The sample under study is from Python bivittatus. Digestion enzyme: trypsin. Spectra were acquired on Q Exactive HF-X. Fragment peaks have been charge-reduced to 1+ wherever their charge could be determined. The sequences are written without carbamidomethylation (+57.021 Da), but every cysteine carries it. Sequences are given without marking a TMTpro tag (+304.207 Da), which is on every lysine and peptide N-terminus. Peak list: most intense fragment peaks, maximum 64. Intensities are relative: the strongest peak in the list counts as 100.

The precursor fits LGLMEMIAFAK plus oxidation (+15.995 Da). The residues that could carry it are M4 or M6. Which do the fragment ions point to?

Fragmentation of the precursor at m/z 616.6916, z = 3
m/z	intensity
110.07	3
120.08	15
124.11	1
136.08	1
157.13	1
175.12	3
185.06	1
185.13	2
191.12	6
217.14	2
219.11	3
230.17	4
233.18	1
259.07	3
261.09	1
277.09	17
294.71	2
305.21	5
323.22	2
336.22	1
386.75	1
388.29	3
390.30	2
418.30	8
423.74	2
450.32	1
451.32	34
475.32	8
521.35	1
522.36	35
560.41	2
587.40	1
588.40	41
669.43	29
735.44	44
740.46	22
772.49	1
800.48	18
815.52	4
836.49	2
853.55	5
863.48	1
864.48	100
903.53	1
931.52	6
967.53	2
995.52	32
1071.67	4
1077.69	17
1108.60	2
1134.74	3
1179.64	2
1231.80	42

What is seen for b4 at 735.44 and b5 at 864.48 fits M4 and does not fit M6. So it is M4: LGLM(ox)EMIAFAK.

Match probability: 99%
What each peak is:
451.32	y1
522.36	y2
669.43	y3
740.46	y4
853.55	y5
418.30	b1
475.32	b2
588.40	b3
735.44	b4
864.48	b5
995.52	b6
1108.60	b7
1179.64	b8
800.48	b5-CH4SO
931.52	b6-CH4SO
390.30	a1
560.41	a3
836.49	a5
967.53	a6
157.13	int. IA-CO
185.13	int. IA
191.12	int. AF-CO
219.11	int. AF
259.07	int. M(ox)E-H2O
261.09	int. EM
277.09	int. M(ox)E
120.08	immonium F
305.21	cleaved tag